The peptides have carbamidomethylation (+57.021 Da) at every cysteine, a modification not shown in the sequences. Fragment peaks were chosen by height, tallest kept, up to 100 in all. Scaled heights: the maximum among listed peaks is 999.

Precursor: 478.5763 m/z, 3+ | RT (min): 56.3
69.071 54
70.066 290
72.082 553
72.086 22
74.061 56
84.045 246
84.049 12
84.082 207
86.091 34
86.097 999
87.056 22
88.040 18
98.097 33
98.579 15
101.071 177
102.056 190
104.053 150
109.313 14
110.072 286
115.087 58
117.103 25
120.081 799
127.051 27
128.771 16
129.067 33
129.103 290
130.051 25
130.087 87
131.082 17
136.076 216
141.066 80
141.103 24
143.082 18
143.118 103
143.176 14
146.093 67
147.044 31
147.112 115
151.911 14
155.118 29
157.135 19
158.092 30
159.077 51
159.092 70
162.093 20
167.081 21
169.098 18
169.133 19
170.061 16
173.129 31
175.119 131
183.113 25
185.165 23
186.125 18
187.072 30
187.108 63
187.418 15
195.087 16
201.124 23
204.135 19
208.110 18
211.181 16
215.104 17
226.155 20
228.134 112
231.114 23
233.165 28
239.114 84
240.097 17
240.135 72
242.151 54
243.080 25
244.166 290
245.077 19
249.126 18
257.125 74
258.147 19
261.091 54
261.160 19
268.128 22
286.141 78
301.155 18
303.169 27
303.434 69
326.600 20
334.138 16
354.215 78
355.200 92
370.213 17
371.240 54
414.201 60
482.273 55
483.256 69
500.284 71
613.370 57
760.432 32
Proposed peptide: ADVQMEFIQQPK
Posterior probability: 99%
Modifications: none
Molecular formula: C63H100N16O20S
Matched intensity: 71%
Bond coverage: 8 of 11
Taxon: Felis catus
Precursor neutral mass: 1432.707 Da
Ions assigned:
- imm(P), 70.066
- imm(V), 72.082
- y1++, 74.061
- imm(E-H2O), 84.045
- imm(K-NH3), 84.082
- imm(L/I), 86.097
- imm(D), 88.040
- imm(Q), 101.071
- imm(E), 102.056
- imm(M), 104.053
- imm(F), 120.081
- y1-H2O, 129.103
- y1-NH3, 130.087
- y1, 147.112
- a2, 159.077
- b2, 187.072
- DV-CO internal, 187.108
- DV internal, 215.104
- y2-H2O, 226.155
- VQ internal, 228.134
- FI-CO internal, 233.165
- IQ internal, 242.151
- ME-H2O internal, 243.080
- y2, 244.166
- QQ internal, 257.125
- a3, 258.147
- ME internal, 261.091
- FI internal, 261.160
- b3-H2O, 268.128
- b3, 286.141
- y3-H2O, 354.215
- y3-NH3, 355.200
- b4, 414.201
- y4-H2O, 482.273
- y4-NH3, 483.256
- y4, 500.284
- y5, 613.370
- y6, 760.432

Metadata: Sample source (organism): Felis catus. Cleaved with trypsin. Fragmentation: HCD; instrument: Q Exactive HF.